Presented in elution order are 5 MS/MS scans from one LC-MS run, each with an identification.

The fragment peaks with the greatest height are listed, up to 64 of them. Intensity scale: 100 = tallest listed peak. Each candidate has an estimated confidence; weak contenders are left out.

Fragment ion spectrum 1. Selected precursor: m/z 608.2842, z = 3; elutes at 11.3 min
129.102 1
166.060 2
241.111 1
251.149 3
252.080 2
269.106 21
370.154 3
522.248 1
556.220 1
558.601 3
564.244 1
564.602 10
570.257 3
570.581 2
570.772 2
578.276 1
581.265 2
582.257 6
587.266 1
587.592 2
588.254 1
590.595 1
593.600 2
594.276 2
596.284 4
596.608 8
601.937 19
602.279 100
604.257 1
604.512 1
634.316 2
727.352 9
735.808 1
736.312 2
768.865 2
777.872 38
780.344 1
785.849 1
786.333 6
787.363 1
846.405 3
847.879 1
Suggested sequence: MHTGEKPYVC(+57.02)KQC(+57.02)GK (prob. 90%)
Peaks accounted for:
* 129.102 = y1-H2O+
* 241.111 = a2+
* 269.106 = b2+
* 370.154 = b3+
* 522.248 = b9++
* 556.220 = b5+
* 564.602 = y14+++
* 602.279 = b10++
* 634.316 = y10++
* 727.352 = y12++
* 768.865 = y13-H2O++
* 777.872 = y13++
* 780.344 = y6+
* 846.405 = y14++

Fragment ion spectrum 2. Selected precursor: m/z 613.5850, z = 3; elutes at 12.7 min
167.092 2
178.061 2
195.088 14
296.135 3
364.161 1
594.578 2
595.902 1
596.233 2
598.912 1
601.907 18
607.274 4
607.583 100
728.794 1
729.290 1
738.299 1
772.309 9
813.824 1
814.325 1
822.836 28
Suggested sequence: GHTSERPYEC(+57.02)EEC(+57.02)GK (prob. 90%)
Peaks accounted for:
* 167.092 = a2+
* 195.088 = b2+
* 296.135 = b3+
* 364.161 = y3+
* 594.578 = y14+++
* 607.583 = p-H2O+++
* 728.794 = y11++
* 729.290 = b12-H2O++
* 738.299 = b12++
* 772.309 = y12++
* 813.824 = y13-H2O++
* 814.325 = y13-NH3++
* 822.836 = y13++

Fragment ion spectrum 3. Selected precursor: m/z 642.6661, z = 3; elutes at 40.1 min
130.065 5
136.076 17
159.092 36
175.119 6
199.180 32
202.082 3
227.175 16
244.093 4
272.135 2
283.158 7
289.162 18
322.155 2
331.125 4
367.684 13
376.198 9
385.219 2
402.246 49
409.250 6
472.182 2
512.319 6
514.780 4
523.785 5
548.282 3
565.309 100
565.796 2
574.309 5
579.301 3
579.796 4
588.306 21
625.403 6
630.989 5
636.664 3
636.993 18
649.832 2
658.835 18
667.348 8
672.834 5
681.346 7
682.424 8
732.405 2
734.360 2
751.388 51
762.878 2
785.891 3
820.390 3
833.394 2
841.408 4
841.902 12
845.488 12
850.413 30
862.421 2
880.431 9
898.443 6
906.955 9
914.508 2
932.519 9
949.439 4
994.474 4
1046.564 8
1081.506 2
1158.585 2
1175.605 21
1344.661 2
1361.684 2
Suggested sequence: LLERIGYSNEWYLNR (prob. 99%)
Peaks accounted for:
* 136.076 = imm. Y
* 159.092 = imm. W
* 175.119 = y1+
* 199.180 = a2+
* 202.082 = int. SN
* 227.175 = b2+
* 244.093 = int. NE
* 272.135 = y2-NH3+
* 283.158 = y4++
* 289.162 = y2+
* 331.125 = int. SNE
* 367.684 = y5-NH3++
* 376.198 = y5++
* 385.219 = y3-NH3+
* 402.246 = y3+
* 512.319 = b4+
* 514.780 = b9-H2O++
* 523.785 = b9++
* 548.282 = y4-NH3+
* 565.309 = y4+
* 579.301 = b10-H2O++
* 579.796 = b10-NH3++
* 588.306 = b10++
* 625.403 = b5+
* 636.664 = p-H2O+++
* 636.993 = p-NH3+++
* 672.834 = b11-NH3++
* 681.346 = b11++
* 682.424 = b6+
* 734.360 = y5-NH3+
* 751.388 = y5+
* 762.878 = b12++
* 785.891 = y12++
* 841.408 = y13-H2O++
* 841.902 = y13-NH3++
* 845.488 = b7+
* 850.413 = y13++
* 862.421 = y6-H2O+
* 880.431 = y6+
* 898.443 = y14-NH3++
* 906.955 = y14++
* 914.508 = b8-H2O+
* 932.519 = b8+
* 994.474 = y7+
* 1046.564 = b9+
* 1081.506 = y8+
* 1158.585 = b10-NH3+
* 1175.605 = b10+
* 1344.661 = b11-NH3+
* 1361.684 = b11+

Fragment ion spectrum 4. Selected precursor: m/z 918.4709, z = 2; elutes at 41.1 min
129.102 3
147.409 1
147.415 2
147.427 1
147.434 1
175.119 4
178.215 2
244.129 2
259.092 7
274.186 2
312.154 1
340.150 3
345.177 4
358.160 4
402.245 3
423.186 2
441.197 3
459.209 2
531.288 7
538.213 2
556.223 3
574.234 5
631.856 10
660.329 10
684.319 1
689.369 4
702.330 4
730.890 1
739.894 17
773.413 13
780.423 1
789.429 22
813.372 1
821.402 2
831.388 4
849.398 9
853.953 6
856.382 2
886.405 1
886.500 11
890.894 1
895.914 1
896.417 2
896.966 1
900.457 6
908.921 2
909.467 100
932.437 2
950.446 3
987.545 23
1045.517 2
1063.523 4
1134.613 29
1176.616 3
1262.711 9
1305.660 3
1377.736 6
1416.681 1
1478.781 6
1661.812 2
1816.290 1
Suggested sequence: EEVTDKFTLLEEQVR (prob. 99%)
Peaks accounted for:
* 175.119 = y1+
* 244.129 = int. DK
* 259.092 = b2+
* 274.186 = y2+
* 340.150 = b3-H2O+
* 345.177 = int. TDK
* 358.160 = b3+
* 402.245 = y3+
* 441.197 = b4-H2O+
* 459.209 = b4+
* 531.288 = y4+
* 556.223 = b5-H2O+
* 574.234 = b5+
* 631.856 = y10++
* 660.329 = y5+
* 684.319 = b6-H2O+
* 689.369 = y11++
* 702.330 = b6+
* 730.890 = y12-H2O++
* 739.894 = y12++
* 773.413 = y6+
* 780.423 = y13-H2O++
* 789.429 = y13++
* 821.402 = a7+
* 831.388 = b7-H2O+
* 849.398 = b7+
* 853.953 = y14++
* 886.500 = y7+
* 909.467 = p-H2O++
* 932.437 = b8-H2O+
* 950.446 = b8+
* 987.545 = y8+
* 1045.517 = b9-H2O+
* 1063.523 = b9+
* 1134.613 = y9+
* 1176.616 = b10+
* 1262.711 = y10+
* 1305.660 = b11+
* 1377.736 = y11+
* 1416.681 = b12-H2O+
* 1478.781 = y12+
* 1661.812 = b14+

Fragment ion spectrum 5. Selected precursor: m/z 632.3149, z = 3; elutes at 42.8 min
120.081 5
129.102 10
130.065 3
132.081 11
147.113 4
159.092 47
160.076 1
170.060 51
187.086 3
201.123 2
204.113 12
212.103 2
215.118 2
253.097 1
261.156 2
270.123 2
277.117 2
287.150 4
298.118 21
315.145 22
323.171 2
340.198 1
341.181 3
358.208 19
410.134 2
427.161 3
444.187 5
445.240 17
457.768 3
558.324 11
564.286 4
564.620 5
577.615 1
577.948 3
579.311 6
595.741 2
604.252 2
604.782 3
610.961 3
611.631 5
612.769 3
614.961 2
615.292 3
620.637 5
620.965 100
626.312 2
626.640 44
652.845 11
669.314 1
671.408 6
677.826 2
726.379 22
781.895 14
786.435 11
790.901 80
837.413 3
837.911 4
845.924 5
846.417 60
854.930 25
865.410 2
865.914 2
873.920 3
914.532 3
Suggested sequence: WQEFFNEKDILSPNK (prob. 99%)
Peaks accounted for:
* 120.081 = imm. F
* 129.102 = y1-H2O+
* 147.113 = y1+
* 159.092 = imm. W
* 201.123 = int. LS
* 212.103 = int. PN
* 261.156 = y2+
* 277.117 = int. EF
* 287.150 = a2+
* 298.118 = b2-NH3+
* 315.145 = b2+
* 340.198 = y3-H2O+
* 341.181 = y3-NH3+
* 358.208 = y3+
* 427.161 = b3-NH3+
* 444.187 = b3+
* 445.240 = y4+
* 457.768 = y8++
* 558.324 = y5+
* 579.311 = y10++
* 604.252 = b9-NH3++
* 612.769 = b9++
* 626.312 = p-H2O+++
* 626.640 = p-NH3+++
* 652.845 = y11++
* 669.314 = b10++
* 671.408 = y6+
* 726.379 = y12++
* 781.895 = y13-H2O++
* 786.435 = y7+
* 790.901 = y13++
* 845.924 = y14-H2O++
* 846.417 = y14-NH3++
* 854.930 = y14++
* 865.914 = b14-H2O++
* 914.532 = y8+

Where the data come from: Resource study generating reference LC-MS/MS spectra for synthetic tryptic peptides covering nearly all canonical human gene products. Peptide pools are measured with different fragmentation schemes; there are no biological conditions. Experimental condition: run type: standard. The fragments were produced by HCD. Origin: chemical peptide synthesis.